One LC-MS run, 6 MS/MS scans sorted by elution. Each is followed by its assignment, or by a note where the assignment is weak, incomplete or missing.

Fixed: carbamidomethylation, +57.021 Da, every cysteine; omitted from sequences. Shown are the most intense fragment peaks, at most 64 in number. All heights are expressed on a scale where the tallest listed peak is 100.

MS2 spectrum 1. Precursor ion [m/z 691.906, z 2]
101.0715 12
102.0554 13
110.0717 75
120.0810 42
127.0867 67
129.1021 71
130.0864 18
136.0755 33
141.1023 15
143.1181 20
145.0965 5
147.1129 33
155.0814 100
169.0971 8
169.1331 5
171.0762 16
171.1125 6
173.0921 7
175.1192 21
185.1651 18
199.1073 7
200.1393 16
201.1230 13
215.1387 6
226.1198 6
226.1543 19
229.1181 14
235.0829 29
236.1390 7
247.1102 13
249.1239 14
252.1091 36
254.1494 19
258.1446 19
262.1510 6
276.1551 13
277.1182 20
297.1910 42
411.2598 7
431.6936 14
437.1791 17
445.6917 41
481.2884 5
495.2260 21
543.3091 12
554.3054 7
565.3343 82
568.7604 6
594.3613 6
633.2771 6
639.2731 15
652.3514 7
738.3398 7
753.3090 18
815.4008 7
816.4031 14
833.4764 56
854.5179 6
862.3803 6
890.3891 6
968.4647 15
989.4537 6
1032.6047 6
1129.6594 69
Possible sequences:
* GPVPAKPTVLFEK [99%]
Monoisotopic mass: 1381.7969 Da; Matched intensity: 59%; Backbone bonds with an ion: 7 of 12; Neutral mass: 1381.797 Da; Stretches of unproven order: G1-P2, P7-F11
Marked peaks: {"102.0554": "immonium E", "120.0810": "immonium F", "127.0867": "a2", "129.1021": "y1-H2O", "130.0864": "y1-NH3", "141.1023": "int(PA-CO)", "147.1129": "y1", "155.0814": "b2", "169.0971": "int(PA)", "171.1125": "int(PT-CO)", "199.1073": "int(PT)", "200.1393": "int(AK)", "201.1230": "int(TV)", "226.1543": "a3", "236.1390": "b3-H2O", "249.1239": "int(FE-CO)", "254.1494": "b3", "258.1446": "y2-H2O", "276.1551": "y2", "277.1182": "int(FE)", "297.1910": "int(PAK)", "411.2598": "int(PTVL)", "481.2884": "y8++", "565.3343": "y10++", "594.3613": "int(PAKPTV)", "833.4764": "y7", "1032.6047": "y9", "1129.6594": "y10"}

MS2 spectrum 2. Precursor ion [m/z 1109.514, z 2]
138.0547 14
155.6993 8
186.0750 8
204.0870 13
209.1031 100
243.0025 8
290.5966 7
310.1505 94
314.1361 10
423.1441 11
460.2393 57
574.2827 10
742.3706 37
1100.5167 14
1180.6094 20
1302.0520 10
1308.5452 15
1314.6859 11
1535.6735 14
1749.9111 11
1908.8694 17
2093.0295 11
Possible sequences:
* AHTPYINIYNCEPANPSEK [90%]
Monoisotopic mass: 2217.0161 Da; Matched intensity: 74%; Backbone bonds with an ion: 7 of 18; Neutral mass: 2217.013 Da; Stretches of unproven order: A1-H2, P4-I6, N7-I8, Y9-E12, P13-A14, P16-K19
Marked peaks: {"209.1031": "b2", "310.1505": "b3", "314.1361": "int(PSE)", "460.2393": "y4", "574.2827": "y5", "742.3706": "y7", "1100.5167": "precursor-H2O++", "1308.5452": "y11", "1535.6735": "y13", "1908.8694": "y16"}

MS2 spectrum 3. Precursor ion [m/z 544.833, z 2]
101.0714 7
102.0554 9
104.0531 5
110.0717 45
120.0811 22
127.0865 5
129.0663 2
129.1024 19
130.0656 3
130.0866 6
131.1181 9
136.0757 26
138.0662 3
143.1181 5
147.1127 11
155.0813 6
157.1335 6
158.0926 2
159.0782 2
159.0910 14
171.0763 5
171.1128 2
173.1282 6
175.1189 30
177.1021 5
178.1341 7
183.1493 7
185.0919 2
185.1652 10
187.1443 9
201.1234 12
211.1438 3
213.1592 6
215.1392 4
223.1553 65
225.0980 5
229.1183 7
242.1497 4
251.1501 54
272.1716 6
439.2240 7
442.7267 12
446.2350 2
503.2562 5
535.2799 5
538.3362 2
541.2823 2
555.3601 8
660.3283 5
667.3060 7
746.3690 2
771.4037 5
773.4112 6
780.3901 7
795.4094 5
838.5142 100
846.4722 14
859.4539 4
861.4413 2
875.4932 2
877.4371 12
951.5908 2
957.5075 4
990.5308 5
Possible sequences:
* HLPSVPGLLR [90%]
Monoisotopic mass: 1087.6502 Da; Matched intensity: 49%; Backbone bonds with an ion: 4 of 9; Neutral mass: 1087.651 Da; Stretches of unproven order: P3-V5, P6-L9
Marked peaks: {"110.0717": "immonium H", "127.0865": "int(PG-CO)", "143.1181": "int(GL-CO)", "155.0813": "int(PG)", "158.0926": "y1-NH3", "171.1128": "int(GL)", "175.1189": "y1", "183.1493": "int(LP-CO)", "185.0919": "int(PS)", "211.1438": "int(LP)", "223.1553": "a2", "251.1501": "b2", "538.3362": "y5-NH3", "555.3601": "y5", "838.5142": "y8", "951.5908": "y9"}

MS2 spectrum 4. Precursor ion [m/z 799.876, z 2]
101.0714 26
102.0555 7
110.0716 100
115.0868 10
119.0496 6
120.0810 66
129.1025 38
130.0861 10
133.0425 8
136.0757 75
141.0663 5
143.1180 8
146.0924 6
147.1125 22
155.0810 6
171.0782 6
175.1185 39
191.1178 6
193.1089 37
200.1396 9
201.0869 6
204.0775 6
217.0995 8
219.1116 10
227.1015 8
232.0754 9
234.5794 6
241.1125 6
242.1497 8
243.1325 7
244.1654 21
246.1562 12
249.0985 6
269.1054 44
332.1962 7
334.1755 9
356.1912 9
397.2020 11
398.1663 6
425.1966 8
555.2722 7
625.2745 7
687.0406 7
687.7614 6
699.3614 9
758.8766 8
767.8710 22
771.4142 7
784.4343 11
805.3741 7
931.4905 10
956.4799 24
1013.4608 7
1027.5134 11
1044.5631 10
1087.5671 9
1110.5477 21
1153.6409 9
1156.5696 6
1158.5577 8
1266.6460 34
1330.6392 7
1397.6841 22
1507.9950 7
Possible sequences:
* HMGVM[+15.9949]AGDIYSVFR [90%]
Monoisotopic mass: 1597.7381 Da; Matched intensity: 52%; Backbone bonds with an ion: 6 of 13; Neutral mass: 1597.737 Da; Stretches of unproven order: H1-M2, G3-V4, G7-D8, I9-F13
Marked peaks: {"110.0716": "immonium H", "120.0810": "immonium F", "136.0757": "immonium Y", "175.1185": "y1", "241.1125": "a2", "269.1054": "b2", "334.1755": "int(SVF)", "397.2020": "a4", "425.1966": "b4", "767.8710": "precursor-CH4SO++", "784.4343": "y6", "956.4799": "y8", "1027.5134": "y9", "1110.5477": "y10-CH4SO", "1266.6460": "y12-CH4SO", "1330.6392": "y12", "1397.6841": "y13-CH4SO"}

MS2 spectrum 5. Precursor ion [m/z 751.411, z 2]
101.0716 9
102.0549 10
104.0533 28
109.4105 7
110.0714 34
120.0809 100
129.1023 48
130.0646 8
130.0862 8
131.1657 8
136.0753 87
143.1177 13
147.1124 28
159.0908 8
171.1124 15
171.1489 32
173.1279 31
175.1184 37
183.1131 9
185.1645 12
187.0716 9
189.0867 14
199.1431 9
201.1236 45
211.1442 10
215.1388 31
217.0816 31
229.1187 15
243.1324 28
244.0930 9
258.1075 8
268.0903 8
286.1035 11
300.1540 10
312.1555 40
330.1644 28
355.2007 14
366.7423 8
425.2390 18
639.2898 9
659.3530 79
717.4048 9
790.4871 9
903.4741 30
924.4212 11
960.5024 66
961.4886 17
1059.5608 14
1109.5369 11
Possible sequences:
* ELSLVGPFPGLNMK [95%]
Monoisotopic mass: 1500.8010 Da; Matched intensity: 59%; Backbone bonds with an ion: 7 of 13; Neutral mass: 1500.807 Da; Stretches of unproven order: E1-L2, P7-F8, P9-M13
Marked peaks: {"102.0549": "a1", "104.0533": "immonium M", "120.0809": "immonium F", "129.1023": "y1-H2O", "130.0862": "y1-NH3", "143.1177": "int(GL-CO)", "147.1124": "y1", "171.1124": "int(GL)", "173.1279": "int(LS-CO)", "183.1131": "int(LS-H2O)", "201.1236": "int(LS)", "215.1388": "a2", "243.1324": "b2", "312.1555": "b3-H2O", "330.1644": "b3", "425.2390": "b4-H2O", "659.3530": "y6", "903.4741": "y8", "960.5024": "y9", "1059.5608": "y10"}

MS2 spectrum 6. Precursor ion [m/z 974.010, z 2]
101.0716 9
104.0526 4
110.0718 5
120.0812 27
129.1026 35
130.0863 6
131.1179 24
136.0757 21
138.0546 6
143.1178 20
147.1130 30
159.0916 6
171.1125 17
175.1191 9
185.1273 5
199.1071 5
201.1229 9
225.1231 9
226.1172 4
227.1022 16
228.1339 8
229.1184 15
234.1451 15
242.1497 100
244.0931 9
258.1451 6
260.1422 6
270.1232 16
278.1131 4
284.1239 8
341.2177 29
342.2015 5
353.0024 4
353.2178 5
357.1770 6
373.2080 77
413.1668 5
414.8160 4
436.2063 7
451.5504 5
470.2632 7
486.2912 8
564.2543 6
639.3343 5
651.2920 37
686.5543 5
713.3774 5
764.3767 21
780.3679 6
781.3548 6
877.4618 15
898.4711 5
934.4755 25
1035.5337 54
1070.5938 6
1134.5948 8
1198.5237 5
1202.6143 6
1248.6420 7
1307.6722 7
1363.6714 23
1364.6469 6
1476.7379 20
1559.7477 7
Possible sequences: no confident match
Neutral mass: 1946.005 Da

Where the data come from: Sample from Homo sapiens. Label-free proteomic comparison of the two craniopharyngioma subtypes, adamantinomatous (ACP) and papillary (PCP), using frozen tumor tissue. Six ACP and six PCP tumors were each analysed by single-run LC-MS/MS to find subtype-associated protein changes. Frozen tumor tissue digested with trypsin; label-free nanoLC-MS/MS on Ultimate 3000 RSLC with EASY-Spray C18 50 cm column coupled to Q Exactive Plus, data-dependent top-15 HCD acquisition. Recorded for this sample: material: tumor tissue; clinical group: papillary craniopharyngioma. Peptides were generated by digestion with trypsin. Instrument: Q Exactive Plus; fragmentation: HCD.